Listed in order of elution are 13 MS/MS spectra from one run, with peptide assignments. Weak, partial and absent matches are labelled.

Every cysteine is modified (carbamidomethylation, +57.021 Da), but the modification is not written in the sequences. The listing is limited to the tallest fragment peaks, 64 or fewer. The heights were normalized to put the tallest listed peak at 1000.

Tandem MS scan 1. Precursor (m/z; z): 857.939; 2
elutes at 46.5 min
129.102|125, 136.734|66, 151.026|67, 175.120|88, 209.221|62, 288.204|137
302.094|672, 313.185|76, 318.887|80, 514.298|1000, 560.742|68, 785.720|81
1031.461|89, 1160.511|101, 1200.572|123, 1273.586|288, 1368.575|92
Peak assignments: 175.120 y1, 288.204 y2, 313.185 b3, 514.298 y4, 1031.461 y9, 1160.511 y10, 1200.572 b11, 1273.586 y11
Rank 1: LAQKLEEESGDPELR picked at isotope +1 (0.99)
PTMs: none
Intensity explained: 59%
Bond coverage: 7 of 14
Residues the ladder does not order: L1-Q3, E7-D11, P12-E13

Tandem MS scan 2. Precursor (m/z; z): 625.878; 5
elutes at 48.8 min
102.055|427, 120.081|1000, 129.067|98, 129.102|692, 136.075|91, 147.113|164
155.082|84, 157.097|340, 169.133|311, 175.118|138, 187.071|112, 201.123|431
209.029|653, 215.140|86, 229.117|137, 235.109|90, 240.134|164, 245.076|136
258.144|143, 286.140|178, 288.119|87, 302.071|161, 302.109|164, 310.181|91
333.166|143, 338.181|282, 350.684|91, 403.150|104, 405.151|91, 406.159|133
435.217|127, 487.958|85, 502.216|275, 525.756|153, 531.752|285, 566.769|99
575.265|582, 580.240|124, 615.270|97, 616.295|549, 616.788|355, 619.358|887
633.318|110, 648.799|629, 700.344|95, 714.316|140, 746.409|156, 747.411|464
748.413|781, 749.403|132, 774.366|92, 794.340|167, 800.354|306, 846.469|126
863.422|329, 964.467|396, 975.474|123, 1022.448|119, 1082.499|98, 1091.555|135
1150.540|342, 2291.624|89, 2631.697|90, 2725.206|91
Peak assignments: 102.055 a1, 120.081 imm. F, 129.102 y1-H2O, 147.113 y1, 240.134 b2-H2O, 258.144 b2, 435.217 y4, 531.752 y9^2, 575.265 y10^2, 615.270 b6, 648.799 y11^2, 700.344 y6, 794.340 b15^2, 975.474 y8
Rank 1: EKEGNGIEEADKN(deam)GDNGAFSSFQQHSSNK (0.75) / EKEGN(deam)GIEEADKNGDNGAFSSFQQHSSNK (0.10) / EKEGNGIEEADKNGDN(deam)GAFSSFQQHSSNK (0.05)

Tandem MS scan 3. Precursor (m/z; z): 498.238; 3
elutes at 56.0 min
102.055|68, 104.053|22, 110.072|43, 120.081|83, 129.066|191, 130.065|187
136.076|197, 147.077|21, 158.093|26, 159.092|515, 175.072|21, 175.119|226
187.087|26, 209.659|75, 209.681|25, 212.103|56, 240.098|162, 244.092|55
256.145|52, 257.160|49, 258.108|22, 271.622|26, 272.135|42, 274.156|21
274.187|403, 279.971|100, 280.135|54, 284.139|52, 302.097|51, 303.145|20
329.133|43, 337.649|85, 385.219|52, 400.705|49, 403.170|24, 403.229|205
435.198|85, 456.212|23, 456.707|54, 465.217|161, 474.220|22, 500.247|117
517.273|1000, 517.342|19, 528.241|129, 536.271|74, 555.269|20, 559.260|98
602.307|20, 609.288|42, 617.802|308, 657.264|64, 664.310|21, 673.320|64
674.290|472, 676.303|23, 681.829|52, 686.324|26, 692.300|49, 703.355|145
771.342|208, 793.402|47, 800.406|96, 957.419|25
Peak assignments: 102.055 a1, 136.076 imm. Y, 158.093 y1-NH3, 159.092 imm. W, 175.119 y1, 240.098 b2-H2O, 244.092 NE internal, 256.145 PW-CO internal, 257.160 y2-NH3, 258.108 b2, 272.135 RD internal, 274.187 y2, 280.135 b4-H2O^2, 284.139 PW internal, 337.649 b5-H2O^2, 385.219 y3-H2O, 400.705 y6^2, 403.229 y3, 435.198 YRD internal, 500.247 y4-NH3, 517.273 y4, 536.271 y8^2, 555.269 RDPW internal, 559.260 b4-H2O, 609.288 y9-NH3^2, 617.802 y9^2, 673.320 y10-NH3^2, 674.290 b5-H2O, 681.829 y10^2, 686.324 y5-NH3, 692.300 b5, 703.355 y5, 771.342 b6-H2O, 800.406 y6, 957.419 b7-H2O
Rank 1: EQYRDPWNEVR picked at isotope +1 (0.99)
PTMs: none
Intensity explained: 76%
Bond coverage: 9 of 10
Residues the ladder does not order: R4-D5

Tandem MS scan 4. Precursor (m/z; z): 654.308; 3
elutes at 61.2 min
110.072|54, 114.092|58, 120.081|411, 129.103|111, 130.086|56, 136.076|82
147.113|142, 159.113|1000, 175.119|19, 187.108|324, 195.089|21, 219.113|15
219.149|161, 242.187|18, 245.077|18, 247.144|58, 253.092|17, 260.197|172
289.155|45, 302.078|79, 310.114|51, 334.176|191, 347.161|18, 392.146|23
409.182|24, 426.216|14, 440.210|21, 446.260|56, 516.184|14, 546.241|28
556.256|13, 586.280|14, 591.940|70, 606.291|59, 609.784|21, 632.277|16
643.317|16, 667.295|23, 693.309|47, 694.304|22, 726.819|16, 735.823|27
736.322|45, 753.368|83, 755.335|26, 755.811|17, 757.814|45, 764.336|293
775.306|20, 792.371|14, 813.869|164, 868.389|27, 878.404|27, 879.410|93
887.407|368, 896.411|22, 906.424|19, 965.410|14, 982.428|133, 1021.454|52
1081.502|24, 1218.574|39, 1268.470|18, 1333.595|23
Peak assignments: 110.072 imm. H, 120.081 imm. F, 129.103 y1-H2O, 130.086 y1-NH3, 147.113 y1, 159.113 a2, 187.108 b2, 195.089 GH internal, 219.149 VF-CO internal, 242.187 y2-H2O, 247.144 VF internal, 253.092 HD internal, 260.197 y2, 310.114 GHD internal, 334.176 b3, 409.182 VGHD internal, 440.210 b8^2, 446.260 y4, 591.940 y15^3, 606.291 y5, 609.784 y10^2, 667.295 y11^2, 726.819 y12-H2O^2, 735.823 y12^2, 736.322 y12^2 M+1, 753.368 y6, 755.335 y13-H2O^2, 764.336 y13^2, 813.869 y14^2, 868.389 y7, 878.404 y15-H2O^2, 879.410 b8, 887.407 y15^2, 965.410 y8-NH3, 982.428 y8, 1081.502 y9, 1333.595 y11
Rank 1: SVFVGHDHVNDFCGELK picked at isotope +1 (0.99)
PTMs: only the fixed ones
Intensity explained: 85%
Bond coverage: 14 of 16
Residues the ladder does not order: S1-V2, G14-E15

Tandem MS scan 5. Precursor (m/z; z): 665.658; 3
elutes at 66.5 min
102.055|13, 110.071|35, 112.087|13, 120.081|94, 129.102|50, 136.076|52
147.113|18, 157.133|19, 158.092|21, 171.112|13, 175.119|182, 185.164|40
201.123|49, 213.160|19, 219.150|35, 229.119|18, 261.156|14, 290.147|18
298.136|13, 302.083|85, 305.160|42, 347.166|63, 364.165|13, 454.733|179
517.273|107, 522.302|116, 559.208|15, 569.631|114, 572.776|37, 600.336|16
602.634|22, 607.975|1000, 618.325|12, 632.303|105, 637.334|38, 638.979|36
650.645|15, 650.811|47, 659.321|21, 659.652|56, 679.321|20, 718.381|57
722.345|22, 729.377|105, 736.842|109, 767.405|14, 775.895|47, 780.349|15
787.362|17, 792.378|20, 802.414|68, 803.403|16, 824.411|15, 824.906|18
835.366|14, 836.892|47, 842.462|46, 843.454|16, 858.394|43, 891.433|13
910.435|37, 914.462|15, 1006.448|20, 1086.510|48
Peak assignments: 112.087 imm. R-NH3, 120.081 imm. F, 158.092 y1-NH3, 175.119 y1, 305.160 y2-NH3, 454.733 y7^2, 522.302 y4, 559.208 b5, 569.631 y14^3, 607.975 y15^3, 618.325 y10^2, 637.334 y5, 659.321 prec-H2O^3, 659.652 prec-NH3^3, 679.321 b12^2, 718.381 y12^2, 736.842 b13^2, 775.895 y13^2, 787.362 b14^2, 836.892 b15^2, 858.394 b8, 891.433 y7-NH3, 910.435 b16^2, 1006.448 y8-NH3, 1086.510 b10
Rank 1: GDDRDSLVIDRDDTVFR picked at isotope +1 (0.99)
PTMs: none
Intensity explained: 64%
Bond coverage: 12 of 16
Residues the ladder does not order: G1-D2, S6-L7, I9-D10, R11-D12

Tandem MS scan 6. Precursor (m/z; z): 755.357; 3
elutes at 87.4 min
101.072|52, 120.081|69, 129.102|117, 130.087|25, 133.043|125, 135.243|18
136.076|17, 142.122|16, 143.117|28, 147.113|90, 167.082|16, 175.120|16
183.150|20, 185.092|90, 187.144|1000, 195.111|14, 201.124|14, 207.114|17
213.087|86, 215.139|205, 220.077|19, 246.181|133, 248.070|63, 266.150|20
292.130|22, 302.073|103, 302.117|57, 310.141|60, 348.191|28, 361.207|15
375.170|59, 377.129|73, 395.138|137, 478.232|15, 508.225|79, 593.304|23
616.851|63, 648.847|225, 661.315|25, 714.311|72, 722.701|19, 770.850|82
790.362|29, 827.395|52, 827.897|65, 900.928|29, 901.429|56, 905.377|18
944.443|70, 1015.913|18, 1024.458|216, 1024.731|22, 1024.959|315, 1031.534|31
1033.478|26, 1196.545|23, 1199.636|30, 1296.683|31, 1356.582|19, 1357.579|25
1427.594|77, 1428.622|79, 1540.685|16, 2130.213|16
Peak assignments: 120.081 imm. F, 129.102 y1-H2O, 130.087 y1-NH3, 133.043 imm. C(cam), 136.076 imm. Y, 147.113 y1, 187.144 a2, 215.139 b2, 220.077 CS-CO internal, 246.181 y2, 248.070 CS internal, 348.191 SFL internal, 361.207 y3, 375.170 b3, 377.129 CSF-H2O internal, 395.138 CSF internal, 508.225 ICSF internal, 661.315 y6, 714.311 y12^2, 770.850 y13^2, 790.362 y7, 827.395 y14^2, 827.897 y14^2 M+1, 900.928 y15^2, 901.429 y15^2 M+1, 905.377 y8, 944.443 y16^2, 1024.458 y17^2, 1024.959 y17^2 M+1, 1033.478 y9, 1196.545 y10, 1356.582 y11, 1357.579 y11 M+1, 1427.594 y12, 1540.685 y13
Rank 1: TICSFLIACYKDEGNEDVK picked at isotope +2 (0.99)
PTMs: only the fixed ones
Intensity explained: 74%
Bond coverage: 15 of 18
Residues the ladder does not order: T1-I2, G14-E16

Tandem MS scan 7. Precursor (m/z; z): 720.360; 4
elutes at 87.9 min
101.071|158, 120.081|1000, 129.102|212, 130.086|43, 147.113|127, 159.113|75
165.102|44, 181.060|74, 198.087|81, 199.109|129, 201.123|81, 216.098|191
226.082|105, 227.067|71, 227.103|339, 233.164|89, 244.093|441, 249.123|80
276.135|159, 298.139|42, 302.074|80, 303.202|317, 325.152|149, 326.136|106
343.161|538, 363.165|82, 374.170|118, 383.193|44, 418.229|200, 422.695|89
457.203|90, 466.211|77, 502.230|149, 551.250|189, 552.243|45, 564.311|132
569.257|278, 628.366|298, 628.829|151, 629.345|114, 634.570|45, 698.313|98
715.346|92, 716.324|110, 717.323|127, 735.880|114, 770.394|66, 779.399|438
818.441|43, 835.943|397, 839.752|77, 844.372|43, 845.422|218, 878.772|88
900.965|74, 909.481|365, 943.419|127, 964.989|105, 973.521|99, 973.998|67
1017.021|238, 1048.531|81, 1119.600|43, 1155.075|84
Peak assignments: 101.071 a1, 120.081 imm. F, 129.102 y1-H2O, 130.086 y1-NH3, 147.113 y1, 199.109 PE-CO internal, 201.123 LS internal, 216.098 a2, 226.082 b2-H2O, 227.067 b2-NH3, 227.103 PE internal, 244.093 b2, 276.135 FQ internal, 303.202 y3, 325.152 b3-H2O, 326.136 b3-NH3, 343.161 b3, 363.165 FQS internal, 374.170 PEF internal, 383.193 PLN(deam)G internal, 418.229 y4, 502.230 PEFQ internal, 551.250 b5-H2O, 569.257 b5, 628.366 y6, 628.829 y11^2, 698.313 b6-H2O, 715.346 prec-H2O^4, 716.324 b6, 717.323 PEFQSQ internal, 735.880 y13^2, 770.394 y14-H2O^2, 779.399 y14^2, 835.943 y15^2, 845.422 y22^3, 900.965 y16-NH3^2, 909.481 y16^2, 964.989 y17-NH3^2, 1017.021 y18^2, 1119.600 y10
Rank 1: QDVPEFQSQFLSVDHFESKPLN(deam)GVK picked at isotope +2 (0.90)
PTMs: deamidation on N22
Intensity explained: 81%
Bond coverage: 15 of 24
Residues the ladder does not order: Q1-D2, P4-E5, S8-Q9, V13-D14, F16-K19, P20-L21, G23-V24

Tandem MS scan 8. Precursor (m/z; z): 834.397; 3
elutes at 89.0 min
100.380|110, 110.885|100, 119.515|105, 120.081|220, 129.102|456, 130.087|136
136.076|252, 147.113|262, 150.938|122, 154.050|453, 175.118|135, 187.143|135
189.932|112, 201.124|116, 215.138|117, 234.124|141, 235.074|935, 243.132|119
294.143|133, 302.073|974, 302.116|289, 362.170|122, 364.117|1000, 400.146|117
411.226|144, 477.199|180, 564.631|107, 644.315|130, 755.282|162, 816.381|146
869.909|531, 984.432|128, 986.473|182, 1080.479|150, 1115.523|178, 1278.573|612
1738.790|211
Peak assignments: 129.102 y1-H2O, 130.087 y1-NH3, 136.076 imm. Y, 147.113 y1, 201.124 LS internal, 215.138 EL-CO internal, 235.074 b2, 243.132 EL internal, 362.170 PYT internal, 364.117 b3, 477.199 b4, 644.315 y5, 869.909 y14^2, 986.473 y8, 1115.523 y9, 1278.573 y10, 1738.790 y14
Rank 1: SM(ox)ELSVVPYTVYENEVCSIHK picked at isotope +1 (0.90)
PTMs: oxidation on M2
Intensity explained: 58%
Bond coverage: 9 of 20
Residues the ladder does not order: S1-M2, S5-V7, P8-V11, N14-V16, C17-H20

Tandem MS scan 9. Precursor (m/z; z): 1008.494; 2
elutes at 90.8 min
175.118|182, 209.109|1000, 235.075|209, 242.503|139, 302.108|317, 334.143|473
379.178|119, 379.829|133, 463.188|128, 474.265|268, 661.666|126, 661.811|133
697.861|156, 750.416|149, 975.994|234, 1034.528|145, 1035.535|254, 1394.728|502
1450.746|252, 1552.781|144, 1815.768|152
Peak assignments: 175.118 y1, 235.075 b2, 334.143 b3, 463.188 b4, 474.265 y4, 750.416 y6, 1034.528 y8, 1035.535 y8 M+1, 1450.746 y12
Rank 1: M(ox)SVETGPYVFHYIIEGR picked at isotope +2 (0.99)
PTMs: oxidation on M1
Intensity explained: 40%
Bond coverage: 8 of 16
Residues the ladder does not order: M1-S2, G6-V9, F10-H11, Y12-I13, I14-G16

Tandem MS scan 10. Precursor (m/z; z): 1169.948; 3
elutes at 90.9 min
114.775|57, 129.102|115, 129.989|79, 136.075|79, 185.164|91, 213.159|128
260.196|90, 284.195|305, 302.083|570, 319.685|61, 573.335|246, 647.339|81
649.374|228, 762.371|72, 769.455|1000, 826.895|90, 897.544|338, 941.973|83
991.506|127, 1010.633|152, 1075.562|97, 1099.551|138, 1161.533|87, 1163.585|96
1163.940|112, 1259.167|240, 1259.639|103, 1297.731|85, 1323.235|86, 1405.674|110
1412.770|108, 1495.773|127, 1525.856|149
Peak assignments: 129.102 y1-H2O, 136.075 imm. Y, 185.164 a2, 213.159 b2, 260.196 y2, 284.195 b3, 573.335 y5, 647.339 b6, 649.374 y12^2, 762.371 b7, 769.455 y7, 826.895 b15-NH3^2, 897.544 y8, 991.506 b9, 1010.633 y9, 1163.940 prec-NH3^3, 1297.731 y12, 1405.674 b13, 1412.770 y13, 1525.856 y14
Rank 1: LVAYAEDTKGDEIYTVNVIDSEALKPVGQQLK picked at isotope +1 (0.70) / LVAYAEDTKGDEIYTVN(deam)VIDSEALKPVGQQLK (0.15)
The extra dalton could be deamidation or an isotope peak.

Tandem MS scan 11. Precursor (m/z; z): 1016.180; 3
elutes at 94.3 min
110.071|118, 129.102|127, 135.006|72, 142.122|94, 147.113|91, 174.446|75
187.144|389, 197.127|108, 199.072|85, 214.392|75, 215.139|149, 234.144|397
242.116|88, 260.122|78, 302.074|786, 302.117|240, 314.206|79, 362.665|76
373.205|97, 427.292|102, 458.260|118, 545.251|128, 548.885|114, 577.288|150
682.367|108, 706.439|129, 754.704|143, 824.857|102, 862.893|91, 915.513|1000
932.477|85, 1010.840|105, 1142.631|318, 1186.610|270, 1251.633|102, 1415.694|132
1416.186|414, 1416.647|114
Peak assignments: 110.071 imm. H, 129.102 y1-H2O, 147.113 y1, 187.144 a2, 197.127 b2-H2O, 215.139 b2, 234.144 y2, 458.260 y8^2, 545.251 b5, 577.288 y5, 915.513 y8, 1142.631 y10, 1415.694 y25^2, 1416.186 y25^2 M+1
Rank 1: ITSNEEMEVAHSGQYLLNLPIKVDESK picked at isotope +2 (0.60) / ITSNEEMEVAHSGQ(deam)YLLNLPIKVDESK picked at isotope +1 (0.25)
The extra dalton could be deamidation or an isotope peak.

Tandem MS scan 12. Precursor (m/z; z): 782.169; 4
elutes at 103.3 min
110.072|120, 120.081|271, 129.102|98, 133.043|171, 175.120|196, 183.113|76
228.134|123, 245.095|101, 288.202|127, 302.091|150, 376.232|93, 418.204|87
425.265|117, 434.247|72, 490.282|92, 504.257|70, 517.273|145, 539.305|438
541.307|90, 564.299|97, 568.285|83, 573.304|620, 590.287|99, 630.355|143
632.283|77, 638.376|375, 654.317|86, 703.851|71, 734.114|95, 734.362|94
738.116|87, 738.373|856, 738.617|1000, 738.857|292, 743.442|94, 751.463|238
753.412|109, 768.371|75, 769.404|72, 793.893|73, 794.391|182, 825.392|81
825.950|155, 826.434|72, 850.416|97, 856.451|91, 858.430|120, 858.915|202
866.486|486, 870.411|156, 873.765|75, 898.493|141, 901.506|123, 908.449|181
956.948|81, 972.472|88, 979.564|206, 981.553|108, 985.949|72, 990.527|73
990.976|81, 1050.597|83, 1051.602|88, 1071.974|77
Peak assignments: 175.120 y1, 418.204 y3, 517.273 y4, 541.307 y10-CH4SO^2, 564.299 y10-H2O^2, 573.304 y10^2, 630.355 y5, 743.442 y6, 768.371 b7-NH3, 769.404 b14^2, 825.950 b15^2, 898.493 b8, 901.506 y8, 990.527 b18^2
Rank 1: GKIEDIELPEKADVLISEPM(ox)GTLLVNER picked at isotope +1 (0.90)
PTMs: oxidation on M20
Intensity explained: 20%
Bond coverage: 10 of 27
Residues the ladder does not order: G1-L8, P9-V14, I16-E18, P19-M20, G21-T22, N26-E27

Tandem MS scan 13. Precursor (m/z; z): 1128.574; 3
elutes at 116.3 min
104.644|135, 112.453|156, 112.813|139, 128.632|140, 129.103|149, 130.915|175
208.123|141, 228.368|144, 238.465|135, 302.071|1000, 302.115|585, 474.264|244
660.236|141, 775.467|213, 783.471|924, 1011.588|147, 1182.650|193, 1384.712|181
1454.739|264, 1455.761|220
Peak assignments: 474.264 y4, 783.471 y7, 1011.588 y9, 1182.650 y11, 1454.739 y14, 1455.761 y28^2
Rank 1: LNDENGQLMGVDTSNLLIANSGNDLPVIDLAR picked at isotope +2 (0.40) / LNDENGQLMGVDTSNLLIAN(deam)SGNDLPVIDLAR picked at isotope +1 (0.10)
The extra dalton could be deamidation or an isotope peak.

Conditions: The origin of the sample is Arabidopsis thaliana. Recorded for this sample: strain: Columbia-0; genotype: wild type. The proteins underwent trypsin digestion. The instrument in this experiment was Q Exactive HF; ions were fragmented by HCD.